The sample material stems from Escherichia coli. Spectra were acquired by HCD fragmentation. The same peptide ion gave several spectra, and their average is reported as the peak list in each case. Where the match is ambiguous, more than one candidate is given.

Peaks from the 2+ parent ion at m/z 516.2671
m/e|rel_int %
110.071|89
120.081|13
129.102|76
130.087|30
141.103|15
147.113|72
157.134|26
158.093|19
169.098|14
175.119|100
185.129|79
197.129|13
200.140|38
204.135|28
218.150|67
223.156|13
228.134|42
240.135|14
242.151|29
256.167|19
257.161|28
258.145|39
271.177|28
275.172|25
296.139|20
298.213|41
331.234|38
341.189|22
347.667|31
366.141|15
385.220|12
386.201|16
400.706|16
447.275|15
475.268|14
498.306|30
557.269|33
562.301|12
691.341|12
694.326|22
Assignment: Q[-17.0265]LIHSEHGK - 99%
Mods: cyclisation to pyroglutamate on Q1 | Elemental formula: C45H70N14O14 | Theoretical neutral mass: 1030.5196 Da | Share of listed intensity explained: 37% | Bonds covered: 6 of 8 | Source protein: Zinc chaperone YeiR (yeiR, P33030) | Protein positions: 177-185 | Taxon: Escherichia coli
Fragment annotation: 110.071 Imm-H | 129.102 y1-18 | 147.113 y1 | 557.269 y5 | 347.667 y6^2+ | 130.087 y1-17 | 204.135 y2 | 341.189 y3 | 694.326 y6 | 447.275 a4 | 475.268 b4 | 197.129 a2 | 691.341 b6 | 562.301 b5